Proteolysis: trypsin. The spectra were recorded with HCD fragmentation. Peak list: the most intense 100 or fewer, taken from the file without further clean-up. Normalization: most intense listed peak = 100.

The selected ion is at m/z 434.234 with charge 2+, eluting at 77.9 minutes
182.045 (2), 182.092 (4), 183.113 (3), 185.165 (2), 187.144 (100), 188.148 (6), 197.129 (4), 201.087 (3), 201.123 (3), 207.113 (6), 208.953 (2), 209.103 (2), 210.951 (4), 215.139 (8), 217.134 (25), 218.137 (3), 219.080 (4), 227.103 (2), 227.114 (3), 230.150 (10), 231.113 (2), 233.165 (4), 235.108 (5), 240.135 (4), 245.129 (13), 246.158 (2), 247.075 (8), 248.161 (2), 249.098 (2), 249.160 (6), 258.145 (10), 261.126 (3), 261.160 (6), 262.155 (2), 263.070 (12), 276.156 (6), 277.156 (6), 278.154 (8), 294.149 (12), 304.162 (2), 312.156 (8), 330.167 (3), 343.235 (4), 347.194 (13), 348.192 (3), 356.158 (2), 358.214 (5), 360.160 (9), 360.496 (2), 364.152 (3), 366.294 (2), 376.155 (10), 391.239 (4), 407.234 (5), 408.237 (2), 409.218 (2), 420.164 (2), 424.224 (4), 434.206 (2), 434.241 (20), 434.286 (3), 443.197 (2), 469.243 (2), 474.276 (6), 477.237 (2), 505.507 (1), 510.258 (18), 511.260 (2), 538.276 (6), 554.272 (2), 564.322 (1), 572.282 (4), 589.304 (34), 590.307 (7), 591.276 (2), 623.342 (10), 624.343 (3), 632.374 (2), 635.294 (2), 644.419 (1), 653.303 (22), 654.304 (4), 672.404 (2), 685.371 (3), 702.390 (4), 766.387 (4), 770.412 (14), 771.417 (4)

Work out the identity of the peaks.
217.134 = a2, 218.137 = a2 13C, 245.129 = b2, 258.145 = y2-H2O, 276.156 = y2, 330.167 = y3-NH3, 347.194 = y3, 348.192 = int LYA, 358.214 = b3, 364.152 = int YAE, 424.224 = int FLY, 477.237 = int LYAE, 510.258 = y4, 511.260 = y4 13C, 623.342 = y5, 624.343 = y5 13C, 770.412 = y6, 771.417 = y6 13C

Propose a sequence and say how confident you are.
PFLYAEK, 0.98

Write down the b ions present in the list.
b2 and b3.